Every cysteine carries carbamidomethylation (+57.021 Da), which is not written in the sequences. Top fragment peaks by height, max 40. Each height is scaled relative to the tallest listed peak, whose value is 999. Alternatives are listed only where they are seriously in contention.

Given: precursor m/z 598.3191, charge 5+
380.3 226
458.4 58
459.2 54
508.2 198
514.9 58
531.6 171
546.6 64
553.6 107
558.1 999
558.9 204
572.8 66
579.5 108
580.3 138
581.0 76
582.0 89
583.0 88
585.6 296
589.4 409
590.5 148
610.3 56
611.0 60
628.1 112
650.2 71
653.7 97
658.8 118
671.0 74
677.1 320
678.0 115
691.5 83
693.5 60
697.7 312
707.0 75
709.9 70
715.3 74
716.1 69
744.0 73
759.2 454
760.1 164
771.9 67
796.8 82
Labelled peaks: 759.2 -> y7; 380.3 -> y7 2+; 658.8 -> b12 2+; 677.1 -> b18 3+; 558.1 -> y15 3+ or b15 3+; 760.1 -> y7 isotope
Rank 1: SLNDHHVLLEGTLLKPNM(ox)VTPGSENKK
Estimated confidence: 90%
Competing matches: n/a
Modified residues: oxidation on M18
Molecular formula: C129H215N37O42S
Precursor error: +1.5 ppm
Explained intensity: 37%
Backbone bonds with an ion: 3 of 26
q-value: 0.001
Neutral mass: 2986.559 Da
Residues the ladder does not order: S1-T12, L13-M18, V19-T20, P21-K27

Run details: The digestion used trypsin. MS2 fragmentation method: CID. Expect fragment mass errors of up to 0.5 m/z.